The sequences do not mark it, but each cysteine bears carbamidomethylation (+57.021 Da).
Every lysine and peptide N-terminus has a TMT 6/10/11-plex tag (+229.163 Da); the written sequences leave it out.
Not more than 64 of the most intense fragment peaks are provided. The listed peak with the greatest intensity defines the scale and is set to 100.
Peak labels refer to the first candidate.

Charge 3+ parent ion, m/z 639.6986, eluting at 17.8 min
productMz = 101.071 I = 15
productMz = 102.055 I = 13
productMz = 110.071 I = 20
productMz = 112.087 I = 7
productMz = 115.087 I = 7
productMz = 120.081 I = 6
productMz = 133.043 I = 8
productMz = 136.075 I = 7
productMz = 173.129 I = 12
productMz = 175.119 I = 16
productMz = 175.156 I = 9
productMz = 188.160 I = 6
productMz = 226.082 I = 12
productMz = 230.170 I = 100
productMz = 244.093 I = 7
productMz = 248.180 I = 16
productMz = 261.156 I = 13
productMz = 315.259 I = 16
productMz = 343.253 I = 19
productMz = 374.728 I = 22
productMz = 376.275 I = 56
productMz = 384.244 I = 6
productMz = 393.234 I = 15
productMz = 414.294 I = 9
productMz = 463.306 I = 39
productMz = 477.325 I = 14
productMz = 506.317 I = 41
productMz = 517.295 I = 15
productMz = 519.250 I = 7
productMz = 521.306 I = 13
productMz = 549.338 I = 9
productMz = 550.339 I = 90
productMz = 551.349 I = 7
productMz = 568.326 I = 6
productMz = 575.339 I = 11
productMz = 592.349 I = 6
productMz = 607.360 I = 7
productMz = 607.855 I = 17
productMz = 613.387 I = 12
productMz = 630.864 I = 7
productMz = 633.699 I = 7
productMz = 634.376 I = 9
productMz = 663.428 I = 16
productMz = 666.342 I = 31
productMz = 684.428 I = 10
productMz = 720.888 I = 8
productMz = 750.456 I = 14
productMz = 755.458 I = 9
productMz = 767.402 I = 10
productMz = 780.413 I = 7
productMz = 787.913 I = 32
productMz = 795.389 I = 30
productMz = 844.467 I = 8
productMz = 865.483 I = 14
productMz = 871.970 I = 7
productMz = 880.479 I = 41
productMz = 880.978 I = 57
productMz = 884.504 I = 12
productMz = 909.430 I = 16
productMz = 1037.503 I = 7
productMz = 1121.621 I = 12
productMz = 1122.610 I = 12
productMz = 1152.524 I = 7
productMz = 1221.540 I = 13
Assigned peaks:
376.275  y1
477.325  y2
592.349  y3
374.728  y4²⁺
517.295  y7²⁺
787.913  y13²⁺
343.253  b1
414.294  b2
613.387  b4
684.428  b5
755.458  b6
884.504  b7
720.888  b12²⁺
315.259  a1
633.699  p-H2O³⁺
101.071  immonium Q
102.055  immonium E
112.087  immonium R-NH3
230.170  intact tag
Call: IAAQAAELGDRDTK, 99%
Formula: C76[13C]8H143N21[15N]2O27; Theoretical neutral mass: 1916.0733 Da; Error: +0.4 ppm; Intensity explained: 34%; Cleavages seen: 10 of 13; Order not shown by the fragments: A3-Q4, L8-D10

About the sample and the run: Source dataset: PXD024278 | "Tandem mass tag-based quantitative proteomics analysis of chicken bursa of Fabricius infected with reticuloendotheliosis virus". Sample from Gallus gallus. Conditions of this sample: strain: specific-pathogen-free chicken; material: bursa of Fabricius; fraction: 8. The digestion used trypsin. The mass spectrometer used was Q Exactive Plus, with HCD as the fragmentation method.